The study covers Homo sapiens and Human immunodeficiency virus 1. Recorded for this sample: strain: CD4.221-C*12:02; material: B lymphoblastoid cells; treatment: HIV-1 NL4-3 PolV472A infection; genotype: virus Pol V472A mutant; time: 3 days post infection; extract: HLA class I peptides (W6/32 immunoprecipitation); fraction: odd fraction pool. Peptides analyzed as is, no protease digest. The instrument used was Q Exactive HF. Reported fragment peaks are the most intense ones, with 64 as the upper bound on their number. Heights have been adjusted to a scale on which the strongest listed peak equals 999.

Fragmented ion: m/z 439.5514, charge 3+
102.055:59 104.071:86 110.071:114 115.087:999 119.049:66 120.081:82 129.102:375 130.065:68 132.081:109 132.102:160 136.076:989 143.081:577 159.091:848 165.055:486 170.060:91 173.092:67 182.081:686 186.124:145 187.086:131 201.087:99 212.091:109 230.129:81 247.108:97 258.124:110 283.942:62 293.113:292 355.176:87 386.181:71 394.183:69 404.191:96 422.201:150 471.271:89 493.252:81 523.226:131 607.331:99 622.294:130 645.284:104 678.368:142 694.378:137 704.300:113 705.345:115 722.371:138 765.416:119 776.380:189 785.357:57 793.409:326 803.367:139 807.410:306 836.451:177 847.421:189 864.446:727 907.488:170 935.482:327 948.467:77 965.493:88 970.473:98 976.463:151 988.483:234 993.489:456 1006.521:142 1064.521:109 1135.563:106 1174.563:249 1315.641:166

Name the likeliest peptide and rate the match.
AAWGKVGGHAAEY [almost certain]

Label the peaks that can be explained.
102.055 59 imm(E)
104.071 86 n/a
110.071 114 imm(H)
115.087 999 a2
119.049 66 n/a
120.081 82 n/a
129.102 375 n/a
130.065 68 n/a
132.081 109 n/a
132.102 160 n/a
136.076 989 imm(Y)
143.081 577 b2
159.091 848 imm(W)
165.055 486 n/a
170.060 91 n/a
173.092 67 int AE-CO
182.081 686 y1
186.124 145 int GK
187.086 131 n/a
201.087 99 int AE
212.091 109 n/a
230.129 81 int AW-CO
247.108 97 n/a
258.124 110 int AW
283.942 62 n/a
293.113 292 y2-H2O
355.176 87 n/a
386.181 71 b4
394.183 69 n/a
404.191 96 n/a
422.201 150 n/a
471.271 89 int WGKV
493.252 81 n/a
523.226 131 n/a
607.331 99 n/a
622.294 130 n/a
645.284 104 n/a
678.368 142 n/a
694.378 137 n/a
704.300 113 y7
705.345 115 n/a
722.371 138 n/a
765.416 119 n/a
776.380 189 n/a
785.357 57 y8-H2O
793.409 326 n/a
803.367 139 y8
807.410 306 n/a
836.451 177 a9
847.421 189 b9-NH3
864.446 727 b9
907.488 170 a10
935.482 327 b10
948.467 77 n/a
965.493 88 n/a
970.473 98 y10-H2O
976.463 151 n/a
988.483 234 y10
993.489 456 n/a
1006.521 142 b11
1064.521 109 n/a
1135.563 106 b12
1174.563 249 y11
1315.641 166 n/a